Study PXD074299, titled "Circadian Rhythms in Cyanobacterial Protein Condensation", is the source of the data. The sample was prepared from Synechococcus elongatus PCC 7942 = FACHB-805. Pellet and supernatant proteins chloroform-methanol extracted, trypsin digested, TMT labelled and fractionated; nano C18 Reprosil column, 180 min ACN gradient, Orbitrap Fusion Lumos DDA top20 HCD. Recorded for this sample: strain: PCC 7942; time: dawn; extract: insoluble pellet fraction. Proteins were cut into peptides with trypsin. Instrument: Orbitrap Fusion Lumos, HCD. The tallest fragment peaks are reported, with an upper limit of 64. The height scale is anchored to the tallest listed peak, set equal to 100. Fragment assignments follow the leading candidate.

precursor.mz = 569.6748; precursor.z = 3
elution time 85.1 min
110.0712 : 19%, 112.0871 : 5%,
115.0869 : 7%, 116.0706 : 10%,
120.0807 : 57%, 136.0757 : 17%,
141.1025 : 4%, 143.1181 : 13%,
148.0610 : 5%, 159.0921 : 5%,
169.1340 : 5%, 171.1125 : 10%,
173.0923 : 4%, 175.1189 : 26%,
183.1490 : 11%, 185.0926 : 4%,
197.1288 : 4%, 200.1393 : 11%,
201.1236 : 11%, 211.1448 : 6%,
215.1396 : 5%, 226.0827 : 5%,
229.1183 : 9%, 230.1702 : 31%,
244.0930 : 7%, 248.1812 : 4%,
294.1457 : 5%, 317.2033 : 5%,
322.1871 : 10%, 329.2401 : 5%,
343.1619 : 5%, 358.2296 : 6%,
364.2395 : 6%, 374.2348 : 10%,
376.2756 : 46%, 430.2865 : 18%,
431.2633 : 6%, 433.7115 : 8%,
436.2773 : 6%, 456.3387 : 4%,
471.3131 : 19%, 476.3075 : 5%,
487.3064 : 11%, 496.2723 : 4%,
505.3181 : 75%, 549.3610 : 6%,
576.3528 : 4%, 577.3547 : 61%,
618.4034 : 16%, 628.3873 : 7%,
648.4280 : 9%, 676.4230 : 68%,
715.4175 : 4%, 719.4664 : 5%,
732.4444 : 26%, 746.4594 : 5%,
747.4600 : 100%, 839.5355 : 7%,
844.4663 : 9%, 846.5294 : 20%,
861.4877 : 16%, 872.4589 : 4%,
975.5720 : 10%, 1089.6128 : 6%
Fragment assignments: 747.4600 (b5), 505.3181 (y2), 676.4230 (b4), 577.3547 (b3), 120.0807 (immonium F), 376.2756 (y1), 230.1702 (intact tag), 732.4444 (y4), 846.5294 (b6), 430.2865 (b2), 618.4034 (y3), 861.4877 (y5), 143.1181 (internal VA-CO), 487.3064 (y2-H2O), 201.1236 (internal VE-CO), 975.5720 (b7), 171.1125 (internal VA), 648.4280 (a4), 229.1183 (internal VE), 844.4663 (y5-NH3), 244.0930 (internal EN), 431.2633 (internal LFVA), 1089.6128 (b8), 549.3610 (a3), 343.1619 (internal VEN), 226.0827 (internal EN-H2O), 317.2033 (b1), 719.4664 (a5), 715.4175 (y4-NH3)
Leading candidate: [+229.1629]-SLFVAVENIEK[+229.1629]
Estimated probability: 99%
Mods: a TMT 6/10/11-plex tag on the N-terminus and a TMT 6/10/11-plex tag on K11; Elemental formula: C73[13C]8H133N15[15N]2O22; Precursor error: +0.3 ppm; Explained intensity: 71%; Cleavages seen: 10 of 10; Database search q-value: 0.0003; Protein match: Bicarbonate transport ATP-binding protein CmpC (cmpC, Q55107); Organism: Synechococcus elongatus; Observed mass: 1706.003 Da